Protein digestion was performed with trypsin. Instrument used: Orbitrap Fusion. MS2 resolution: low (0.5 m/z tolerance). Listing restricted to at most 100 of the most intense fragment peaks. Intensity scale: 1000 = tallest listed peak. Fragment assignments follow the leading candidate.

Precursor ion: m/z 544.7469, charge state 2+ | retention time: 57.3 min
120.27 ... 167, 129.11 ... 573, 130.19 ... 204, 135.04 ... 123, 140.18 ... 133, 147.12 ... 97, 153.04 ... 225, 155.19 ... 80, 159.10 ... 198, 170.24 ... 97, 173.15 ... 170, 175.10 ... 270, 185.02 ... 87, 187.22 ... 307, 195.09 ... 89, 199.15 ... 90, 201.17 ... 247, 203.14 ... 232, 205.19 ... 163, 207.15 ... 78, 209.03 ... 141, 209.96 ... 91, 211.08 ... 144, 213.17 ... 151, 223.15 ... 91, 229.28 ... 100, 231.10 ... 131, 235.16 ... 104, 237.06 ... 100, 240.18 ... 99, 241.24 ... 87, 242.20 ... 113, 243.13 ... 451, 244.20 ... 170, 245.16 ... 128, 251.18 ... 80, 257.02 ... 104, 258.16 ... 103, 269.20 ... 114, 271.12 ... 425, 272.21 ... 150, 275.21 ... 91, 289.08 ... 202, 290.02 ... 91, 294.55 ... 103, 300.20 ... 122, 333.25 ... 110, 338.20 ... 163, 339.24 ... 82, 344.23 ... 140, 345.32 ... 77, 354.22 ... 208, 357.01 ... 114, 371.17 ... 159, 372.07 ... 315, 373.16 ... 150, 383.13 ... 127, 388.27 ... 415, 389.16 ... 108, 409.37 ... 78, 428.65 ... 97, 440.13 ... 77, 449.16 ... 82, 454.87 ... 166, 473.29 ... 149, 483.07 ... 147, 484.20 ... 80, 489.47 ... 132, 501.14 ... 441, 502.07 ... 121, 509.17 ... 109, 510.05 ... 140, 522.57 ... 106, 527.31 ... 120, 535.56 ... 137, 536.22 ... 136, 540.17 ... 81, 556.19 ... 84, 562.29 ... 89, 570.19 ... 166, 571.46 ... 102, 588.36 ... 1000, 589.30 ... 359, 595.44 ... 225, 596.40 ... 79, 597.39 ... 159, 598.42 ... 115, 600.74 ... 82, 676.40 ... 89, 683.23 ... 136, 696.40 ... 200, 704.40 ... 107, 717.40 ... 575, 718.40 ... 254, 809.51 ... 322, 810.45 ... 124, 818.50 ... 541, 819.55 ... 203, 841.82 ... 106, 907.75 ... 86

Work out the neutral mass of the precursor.
1087.479 Da, found by subtracting 1.00728 from the m/z and multiplying the difference by 2.

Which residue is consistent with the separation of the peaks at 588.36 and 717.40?
A residue mass of 129.04, that of glutamate (E), matches the observed gap of 129.04.

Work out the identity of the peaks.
[(588.36, "y6"), (717.40, "y7"), (129.11, "y1-18"), (501.14, "y5 or b4"), (589.30, "y6 isotope"), (372.07, "b3"), (718.40, "y7 isotope"), (354.22, "b3-18"), (473.29, "a4"), (344.23, "a3"), (333.25, "y3"), (257.02, "b2"), (240.18, "b2-17"), (147.12, "y1"), (251.18, "y5^2+")]

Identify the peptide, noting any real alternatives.
QQDESAPADK
Conf.: 0.95